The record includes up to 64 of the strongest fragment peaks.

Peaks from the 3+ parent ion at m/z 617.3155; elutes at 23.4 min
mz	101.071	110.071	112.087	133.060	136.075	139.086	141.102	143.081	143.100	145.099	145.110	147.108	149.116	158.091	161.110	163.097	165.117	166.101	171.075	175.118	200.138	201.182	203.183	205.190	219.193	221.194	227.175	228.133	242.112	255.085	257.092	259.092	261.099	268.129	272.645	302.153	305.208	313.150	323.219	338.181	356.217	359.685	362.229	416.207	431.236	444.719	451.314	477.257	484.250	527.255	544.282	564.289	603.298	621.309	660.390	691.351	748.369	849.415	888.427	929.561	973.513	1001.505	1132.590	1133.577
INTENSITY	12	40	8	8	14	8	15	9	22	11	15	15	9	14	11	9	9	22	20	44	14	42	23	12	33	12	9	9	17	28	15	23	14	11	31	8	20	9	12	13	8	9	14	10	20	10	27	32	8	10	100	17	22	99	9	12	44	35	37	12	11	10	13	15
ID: [iTRAQ8plex]-GDSGPP[Oxidation]GLTGFP[Oxidation]GAAGR (confidence 75%)
Precursor neutral mass: 1848.925 Da
Matched peaks:
m/z 112.087: imm. R-NH3
m/z 143.081: internal-AA
m/z 158.091: y_1-NH3
m/z 171.075: internal-P[Oxidation]G
m/z 175.118: y_1
m/z 242.112: internal-SGP
m/z 268.129: internal-GPP[Oxidation]
m/z 272.645: y_6^2
m/z 305.208: intact tag
m/z 313.150: internal-P[Oxidation]GAA
m/z 362.229: b_1
m/z 416.207: y_9-H2O^2
m/z 431.236: y_5
m/z 477.257: b_2
m/z 527.255: y_6-NH3
m/z 544.282: y_6
m/z 564.289: b_3
m/z 603.298: b_4-H2O
m/z 621.309: b_4
m/z 691.351: y_7
m/z 748.369: y_8
m/z 849.415: y_9
m/z 888.427: b_7
m/z 973.513: a_8
m/z 1001.505: b_8
m/z 1132.590: y_12

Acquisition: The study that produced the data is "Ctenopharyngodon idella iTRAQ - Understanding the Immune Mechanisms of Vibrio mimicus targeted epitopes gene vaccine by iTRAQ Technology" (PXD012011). Source species: Ctenopharyngodon idella. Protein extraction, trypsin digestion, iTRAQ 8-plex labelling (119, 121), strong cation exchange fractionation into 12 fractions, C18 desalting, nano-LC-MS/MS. The sample was digested using trypsin. Source instrument: Q Exactive.